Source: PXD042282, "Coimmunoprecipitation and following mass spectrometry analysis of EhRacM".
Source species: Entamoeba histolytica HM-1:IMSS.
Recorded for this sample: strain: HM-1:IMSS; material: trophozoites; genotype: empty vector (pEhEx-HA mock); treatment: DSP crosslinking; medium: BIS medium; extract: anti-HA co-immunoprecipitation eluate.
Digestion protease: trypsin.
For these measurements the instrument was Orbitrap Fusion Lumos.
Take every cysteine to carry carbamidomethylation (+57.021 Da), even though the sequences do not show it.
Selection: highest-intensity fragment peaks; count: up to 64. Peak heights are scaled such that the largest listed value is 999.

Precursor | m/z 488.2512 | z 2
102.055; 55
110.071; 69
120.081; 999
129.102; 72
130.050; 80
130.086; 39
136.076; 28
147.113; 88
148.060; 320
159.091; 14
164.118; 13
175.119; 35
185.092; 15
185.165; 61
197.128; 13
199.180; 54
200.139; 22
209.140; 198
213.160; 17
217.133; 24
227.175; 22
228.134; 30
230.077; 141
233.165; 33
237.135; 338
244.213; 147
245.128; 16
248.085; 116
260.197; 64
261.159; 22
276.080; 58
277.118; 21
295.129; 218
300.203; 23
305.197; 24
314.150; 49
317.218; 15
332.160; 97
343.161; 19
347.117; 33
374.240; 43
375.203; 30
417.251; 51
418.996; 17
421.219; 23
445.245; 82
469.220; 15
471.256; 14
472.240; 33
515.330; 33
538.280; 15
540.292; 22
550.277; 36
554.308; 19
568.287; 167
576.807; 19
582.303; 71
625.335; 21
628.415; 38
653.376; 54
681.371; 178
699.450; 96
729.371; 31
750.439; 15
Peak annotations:
- 148.060: y1 +E
- 295.129: y2 +F
- 237.135: b2 +HV
- 421.219: b4 +PS
- 568.287: b5 +F
- 681.371: b6 +L
- 130.050: y1-H2O
- 277.118: y2-H2O
- 550.277: b5-H2O
- 209.140: a2
- 540.292: a5
- 653.376: a6
- 185.092: int(PS)
- 197.128: int(VP)
- 233.165: int(FL-CO)
- 261.159: int(FL)
- 314.150: int(PSF-H2O)
- 332.160: int(PSF)
- 445.245: int(PSFL)
- 102.055: immonium E
- 110.071: immonium H
- 120.081: immonium F
Best match: HVPSFLFE
Confidence in the match: 99%
Mods: none
Monoisotopic mass: 974.4862 Da
Bond coverage: 5 of 7
Protein: Serine/threonine-protein phosphatase (EHI_011950, C4LTI9)
Observed mass: 974.488 Da
Order taken from the database: H1-V2, P3-S4